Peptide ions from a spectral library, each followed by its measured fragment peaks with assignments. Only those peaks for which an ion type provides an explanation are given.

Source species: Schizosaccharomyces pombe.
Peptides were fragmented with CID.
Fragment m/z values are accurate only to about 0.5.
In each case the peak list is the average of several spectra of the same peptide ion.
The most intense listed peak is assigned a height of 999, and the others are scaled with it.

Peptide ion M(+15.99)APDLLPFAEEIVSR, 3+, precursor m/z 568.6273
262.3	288	y2
316.2	42	b3
361.4	320	y3
474.4	167	y4
486.7	243	b9++
524.3	999	y9++
615.9	112	b11++
657.3	642	b6
658.4	121	b6 isotope
663.5	76	b12-H2O++
672.3	432	b12++
714.5	59	y6-H2O
721.9	839	b13++
732.5	183	y6
754.4	57	b7
765.4	209	b14++
803.4	48	y7
901.7	49	b8
950.6	52	y8
972.5	56	b9
1230.6	113	b11
Assignment confidence: very strong

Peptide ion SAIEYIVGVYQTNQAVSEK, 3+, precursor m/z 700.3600
363.3	788	y3
503.0	194	y9++
533.2	209	y5
584.4	646	y10++
662.3	999	y12++
677.3	384	b6
758.3	264	b7-H2O or y7-NH3
768.4	169	y14++
775.3	343	y7
776.4	855	b7
777.3	136	b7 isotope
805.4	189	a8
819.4	435	b15++
833.4	130	b8
850.2	263	y15++
859.9	220	b16-H2O++
869.1	702	b16++
876.3	447	y8
914.4	694	y16++
932.4	799	b9
933.3	221	b9 isotope
1004.4	195	y9
Assignment confidence: very strong